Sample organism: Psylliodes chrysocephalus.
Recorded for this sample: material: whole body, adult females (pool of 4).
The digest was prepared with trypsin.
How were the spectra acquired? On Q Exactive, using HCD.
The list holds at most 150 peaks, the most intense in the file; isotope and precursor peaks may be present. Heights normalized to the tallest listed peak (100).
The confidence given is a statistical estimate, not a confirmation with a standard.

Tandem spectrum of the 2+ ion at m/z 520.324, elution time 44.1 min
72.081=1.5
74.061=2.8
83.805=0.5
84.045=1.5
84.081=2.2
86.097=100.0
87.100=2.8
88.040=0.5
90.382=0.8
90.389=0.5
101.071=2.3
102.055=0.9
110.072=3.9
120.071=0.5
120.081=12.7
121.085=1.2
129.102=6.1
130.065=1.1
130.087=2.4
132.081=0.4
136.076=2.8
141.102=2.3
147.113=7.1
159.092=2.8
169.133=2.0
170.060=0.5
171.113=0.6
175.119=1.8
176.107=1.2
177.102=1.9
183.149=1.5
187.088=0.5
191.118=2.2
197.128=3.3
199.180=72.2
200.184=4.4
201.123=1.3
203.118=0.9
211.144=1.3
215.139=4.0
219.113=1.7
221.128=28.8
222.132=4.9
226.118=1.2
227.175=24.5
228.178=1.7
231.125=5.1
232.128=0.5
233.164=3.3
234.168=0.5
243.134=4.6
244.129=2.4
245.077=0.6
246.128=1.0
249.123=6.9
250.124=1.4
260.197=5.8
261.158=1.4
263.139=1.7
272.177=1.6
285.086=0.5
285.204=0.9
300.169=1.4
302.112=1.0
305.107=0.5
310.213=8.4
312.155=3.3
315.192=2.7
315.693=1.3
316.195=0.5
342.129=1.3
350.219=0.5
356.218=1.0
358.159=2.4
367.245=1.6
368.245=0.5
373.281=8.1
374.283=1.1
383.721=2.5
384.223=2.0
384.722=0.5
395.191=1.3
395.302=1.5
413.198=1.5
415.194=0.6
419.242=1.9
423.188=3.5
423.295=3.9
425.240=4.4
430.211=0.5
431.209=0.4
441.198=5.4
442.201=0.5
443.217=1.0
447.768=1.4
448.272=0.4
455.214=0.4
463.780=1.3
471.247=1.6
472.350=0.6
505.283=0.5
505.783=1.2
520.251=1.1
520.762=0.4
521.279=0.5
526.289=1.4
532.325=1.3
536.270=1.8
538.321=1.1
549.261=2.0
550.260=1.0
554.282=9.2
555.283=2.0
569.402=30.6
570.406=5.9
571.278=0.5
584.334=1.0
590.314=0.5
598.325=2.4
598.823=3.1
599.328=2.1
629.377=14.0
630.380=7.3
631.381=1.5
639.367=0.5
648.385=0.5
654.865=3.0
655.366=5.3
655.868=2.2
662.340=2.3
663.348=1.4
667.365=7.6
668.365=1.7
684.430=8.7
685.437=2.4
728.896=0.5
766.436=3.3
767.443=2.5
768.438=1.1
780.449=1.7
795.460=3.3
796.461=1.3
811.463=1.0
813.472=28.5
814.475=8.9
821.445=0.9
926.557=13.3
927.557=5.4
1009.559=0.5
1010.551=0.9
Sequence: ILEDPVLIK (0.99)
Modifications: none
Elemental formula: C49H86N10O14
Monoisotopic mass: 1038.6325 Da
Share of listed intensity explained: 65%
Bonds covered: 8 of 8
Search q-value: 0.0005
Source protein: NADP-dependent oxidoreductase domain-containing protein (PSYICH_LOCUS2307, A0A9P0G430)
Protein positions: 226-234
Species: Psylliodes chrysocephalus
Measured neutral mass: 1038.633 Da
Fragment ions:
| m/z | ion |
|---|---|
| 86.10 | Imm-L/I |
| 199.18 | a2 |
| 569.40 | y5 |
| 813.47 | y7 |
| 227.18 | b2 |
| 926.56 | y8 |
| 814.48 | y7 iso1 |
| 684.43 | y6 |
| 310.21 | int(PVL) |
| 373.28 | y3 |
| 667.37 | b6 |
| 147.11 | y1 |
| 129.10 | y1-H2O |
| 570.41 | y5 iso1 |
| 260.20 | y2 |
| 441.20 | int(EDPV) |
| 927.56 | y8 iso1 |
| 243.13 | int(LE) |
| 200.18 | a2 iso1 |
| 425.24 | int(DPVL) |
| 215.14 | int(LE-CO) |
| 423.30 | int(PVLI) |
| 312.16 | int(DPV) |
| 197.13 | int(PV) |
| 795.46 | y7-H2O |
| 87.10 | Imm-L/I iso1 |
| 130.09 | y1-NH3 |
| 685.44 | y6 iso1 |
| 358.16 | int(LED) |
| 84.08 | Imm-K-NH3 |
| 169.13 | int(PV-CO) |
| 780.45 | b7 |
| 668.37 | b6 iso1 |
| 228.18 | b2 iso1 |
| 471.25 | b4 |
| 84.05 | Imm-E-H2O |
| 72.08 | Imm-V |
| 463.78 | y8^2 |
| 342.13 | int(EDP) |
| 796.46 | y7-H2O iso1 |
| 374.28 | y3 iso1 |
| 356.22 | b3 |
| 285.20 | y5^2 |
| 102.06 | Imm-E |
| 472.35 | y4 |
| 245.08 | int(ED) |
| 88.04 | Imm-D |
| 442.20 | int(EDPV) iso1 |
| 639.37 | a6 |
| 455.21 | int(LEDP) |